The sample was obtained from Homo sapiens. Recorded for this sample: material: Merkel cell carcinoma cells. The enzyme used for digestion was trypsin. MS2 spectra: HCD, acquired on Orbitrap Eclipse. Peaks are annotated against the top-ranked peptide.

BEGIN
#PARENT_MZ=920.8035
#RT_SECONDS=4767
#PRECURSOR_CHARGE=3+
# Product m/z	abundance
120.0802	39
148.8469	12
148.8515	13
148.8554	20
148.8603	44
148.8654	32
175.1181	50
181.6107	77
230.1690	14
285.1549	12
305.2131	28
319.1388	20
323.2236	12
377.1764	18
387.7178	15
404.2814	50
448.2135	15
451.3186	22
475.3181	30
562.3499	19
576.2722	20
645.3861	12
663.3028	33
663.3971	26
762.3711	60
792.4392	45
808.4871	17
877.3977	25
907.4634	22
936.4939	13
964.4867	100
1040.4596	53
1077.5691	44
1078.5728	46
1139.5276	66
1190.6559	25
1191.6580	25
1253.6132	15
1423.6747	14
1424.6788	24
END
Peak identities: [(175.1181, "y1"), (377.1764, "y3"), (448.2135, "y4"), (576.2722, "y6"), (663.3028, "y7"), (762.3711, "y8"), (877.3977, "y9"), (1040.4596, "y10"), (1139.5276, "y11"), (1423.6747, "y14"), (404.2814, "b1"), (475.3181, "b2"), (562.3499, "b3"), (663.3971, "b4"), (792.4392, "b5"), (907.4634, "b6"), (964.4867, "b7"), (1077.5691, "b8"), (1190.6559, "b9"), (645.3861, "b4-H2O"), (936.4939, "a7"), (285.1549, "GNI internal"), (319.1388, "FGN internal"), (120.0802, "imm F"), (305.2131, "intact tag"), (1078.5728, "b8 13C"), (1191.6580, "b9 13C"), (1424.6788, "y14 13C")]
Top hit: [TMTpro]-VASTEN[Deamidated]GIIFGNIVYDVSGAASDR 0.99
PTMs: a TMTpro tag on the N-terminus and deamidation on N6
Formula: C114[13C]7H191N29[15N]2O42
Calculated mass: 2759.3938 Da
Mass error: -1.9 ppm
Bonds covered: 19 of 23
Species: Homo sapiens
Neutral mass: 2759.389 Da